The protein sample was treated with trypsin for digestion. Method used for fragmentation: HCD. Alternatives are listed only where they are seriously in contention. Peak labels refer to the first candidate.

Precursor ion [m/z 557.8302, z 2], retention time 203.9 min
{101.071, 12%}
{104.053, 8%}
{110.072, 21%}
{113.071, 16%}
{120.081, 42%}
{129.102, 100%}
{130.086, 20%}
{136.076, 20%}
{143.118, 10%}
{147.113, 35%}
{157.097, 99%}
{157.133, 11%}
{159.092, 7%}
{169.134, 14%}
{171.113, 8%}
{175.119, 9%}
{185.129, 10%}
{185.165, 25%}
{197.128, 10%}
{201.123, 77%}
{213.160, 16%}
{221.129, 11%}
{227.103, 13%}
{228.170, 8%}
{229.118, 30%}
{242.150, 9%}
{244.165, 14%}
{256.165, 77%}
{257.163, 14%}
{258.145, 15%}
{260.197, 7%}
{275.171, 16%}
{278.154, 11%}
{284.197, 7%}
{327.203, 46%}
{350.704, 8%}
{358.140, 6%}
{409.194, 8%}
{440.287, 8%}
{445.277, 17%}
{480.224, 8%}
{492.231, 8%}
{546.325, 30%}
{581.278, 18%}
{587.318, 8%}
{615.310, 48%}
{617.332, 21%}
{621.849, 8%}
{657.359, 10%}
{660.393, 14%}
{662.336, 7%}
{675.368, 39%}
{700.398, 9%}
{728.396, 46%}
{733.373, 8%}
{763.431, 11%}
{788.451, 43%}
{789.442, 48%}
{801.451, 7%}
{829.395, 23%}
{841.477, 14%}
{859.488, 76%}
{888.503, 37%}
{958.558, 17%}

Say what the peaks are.
ion	m/z
a1	129.102
b1	157.097
b2	256.165
y8	859.488
b3	327.203
y7	788.451
y6	675.368
y1	147.113
y5	546.325
y1-NH3	130.086
y4	445.277
y9	958.558
y2	275.171
y2-NH3	258.145
y8-H2O	841.477
imm Q	101.071
internal AL-CO	157.133
y6-H2O	657.359
internal VA-CO	143.118
internal AL	185.129
internal IQ	242.150
b4	440.287
internal VA	171.113
a2	228.170
internal VAL	284.197

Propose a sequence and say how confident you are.
(+43.01)-LVALETGIQK
Estimated confidence: 99%

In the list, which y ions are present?
y1, y2, y4, y5, y6, y7, y8 and y9.

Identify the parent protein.
Pleckstrin homology-like domain family B member 1 (PHLDB1, Q86UU1), residues 780 to 789.

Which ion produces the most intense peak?
It is a1 at m/z 129.102: the first residue (L), charge 1+, minus CO.

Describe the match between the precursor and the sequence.
Taking 557.8270 as the calculated m/z, the error equals +5.8 ppm.